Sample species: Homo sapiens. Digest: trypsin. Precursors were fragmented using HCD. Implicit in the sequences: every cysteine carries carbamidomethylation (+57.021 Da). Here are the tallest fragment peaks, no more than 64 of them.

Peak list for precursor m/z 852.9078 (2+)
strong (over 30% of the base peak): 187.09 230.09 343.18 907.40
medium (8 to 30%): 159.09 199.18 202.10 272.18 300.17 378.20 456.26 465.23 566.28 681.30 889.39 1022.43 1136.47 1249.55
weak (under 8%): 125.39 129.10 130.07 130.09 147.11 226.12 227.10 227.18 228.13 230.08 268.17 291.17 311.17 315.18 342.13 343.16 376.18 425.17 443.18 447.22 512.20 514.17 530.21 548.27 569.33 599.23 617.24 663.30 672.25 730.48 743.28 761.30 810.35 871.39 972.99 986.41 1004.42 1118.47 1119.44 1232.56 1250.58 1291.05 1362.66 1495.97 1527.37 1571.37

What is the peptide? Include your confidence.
{"[+43.0058]-WLLLNDPEDTSSGSK": "secure, 99%"}

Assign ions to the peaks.
129.10 y1-H2O; 130.09 y1-NH3; 147.11 y1; 159.09 immonium W; 199.18 LL-CO internal; 202.10 a1; 227.10 PE internal; 227.18 LL internal; 228.13 LN internal; 230.08 ND internal; 230.09 b1; 291.17 y3; 315.18 a2; 342.13 DPE internal; 343.16 LND internal; 343.18 b2; 378.20 y4; 443.18 PEDT internal; 447.22 y5-H2O; 456.26 b3; 465.23 y5; 530.21 PEDTS internal; 548.27 y6-H2O; 566.28 y6; 617.24 PEDTSS internal; 663.30 y7-H2O; 681.30 y7; 810.35 y8; 889.39 y9-H2O; 907.40 y9; 1004.42 y10-H2O; 1022.43 y10; 1119.44 y11-NH3; 1136.47 y11; 1249.55 y12

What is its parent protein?
Myoferlin (MYOF, Q9NZM1), residues 299 to 313.

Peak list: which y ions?
y1, y3, y4, y5, y6, y7, y8, y9, y10, y11 and y12.